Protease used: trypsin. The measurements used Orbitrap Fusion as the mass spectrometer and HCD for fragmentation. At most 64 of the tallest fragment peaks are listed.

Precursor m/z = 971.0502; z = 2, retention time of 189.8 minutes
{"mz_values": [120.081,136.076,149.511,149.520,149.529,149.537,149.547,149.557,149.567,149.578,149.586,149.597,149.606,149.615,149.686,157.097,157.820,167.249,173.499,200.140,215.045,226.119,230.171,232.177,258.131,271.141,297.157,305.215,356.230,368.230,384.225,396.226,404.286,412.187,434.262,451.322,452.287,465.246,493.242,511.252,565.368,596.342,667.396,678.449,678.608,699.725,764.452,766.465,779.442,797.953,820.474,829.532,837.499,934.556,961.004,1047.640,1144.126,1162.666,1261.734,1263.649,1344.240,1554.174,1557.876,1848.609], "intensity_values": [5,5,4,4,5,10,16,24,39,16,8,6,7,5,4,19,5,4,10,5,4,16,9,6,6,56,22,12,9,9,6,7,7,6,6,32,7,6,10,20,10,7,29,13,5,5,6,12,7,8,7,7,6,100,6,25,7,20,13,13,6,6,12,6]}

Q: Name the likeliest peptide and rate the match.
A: GVNLPGAAVDLPAVSEK(+304.21)
How sure: confident, 99%

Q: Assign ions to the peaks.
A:
mz,ion
157.097,b2
226.119,internal-PGA
271.141,b3
297.157,internal-PGAA
305.215,whole tag
356.230,a4
384.225,b4
396.226,internal-PGAAV
451.322,y1
511.252,internal-PGAAVD
667.396,y3
766.465,y4
779.442,b9
820.474,y5-NH3
837.499,y5
934.556,y6
1047.640,y7
1162.666,y8
1261.734,y9
1557.876,y13

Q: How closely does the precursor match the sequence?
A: From the calculated m/z, 971.0524, an error of -2.3 ppm follows.